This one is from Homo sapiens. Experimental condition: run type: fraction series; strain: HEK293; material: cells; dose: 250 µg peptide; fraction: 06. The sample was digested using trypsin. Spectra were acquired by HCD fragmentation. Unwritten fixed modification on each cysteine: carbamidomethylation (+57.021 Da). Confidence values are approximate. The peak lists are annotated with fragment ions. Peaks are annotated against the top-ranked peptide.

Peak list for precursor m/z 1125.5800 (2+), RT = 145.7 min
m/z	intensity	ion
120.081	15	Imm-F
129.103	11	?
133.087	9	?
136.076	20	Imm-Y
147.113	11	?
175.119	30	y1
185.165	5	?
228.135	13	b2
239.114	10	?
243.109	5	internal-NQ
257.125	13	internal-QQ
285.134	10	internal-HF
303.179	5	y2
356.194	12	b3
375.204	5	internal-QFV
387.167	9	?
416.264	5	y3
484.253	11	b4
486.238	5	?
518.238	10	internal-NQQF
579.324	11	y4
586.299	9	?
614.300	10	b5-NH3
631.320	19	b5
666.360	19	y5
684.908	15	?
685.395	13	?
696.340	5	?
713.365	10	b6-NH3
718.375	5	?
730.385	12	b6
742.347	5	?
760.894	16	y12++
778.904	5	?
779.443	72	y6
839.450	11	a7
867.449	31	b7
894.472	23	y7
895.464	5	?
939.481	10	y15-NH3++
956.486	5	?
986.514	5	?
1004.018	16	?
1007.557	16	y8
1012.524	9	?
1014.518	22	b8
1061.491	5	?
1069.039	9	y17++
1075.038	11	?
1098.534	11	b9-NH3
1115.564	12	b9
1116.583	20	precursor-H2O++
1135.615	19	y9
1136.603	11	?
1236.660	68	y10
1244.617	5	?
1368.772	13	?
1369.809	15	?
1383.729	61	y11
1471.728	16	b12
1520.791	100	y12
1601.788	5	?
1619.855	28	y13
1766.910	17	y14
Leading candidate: LNQQFVHFTQLDLSYLQR (good)
Precursor error: -6.2 ppm
Share of listed intensity explained: 78%
Bond coverage: 17 of 17
Protein match: Alpha-1,3-mannosyl-glycoprotein 2-beta-N-acetylglucosaminyltransferase (MGAT1, P26572)
Location: 334-351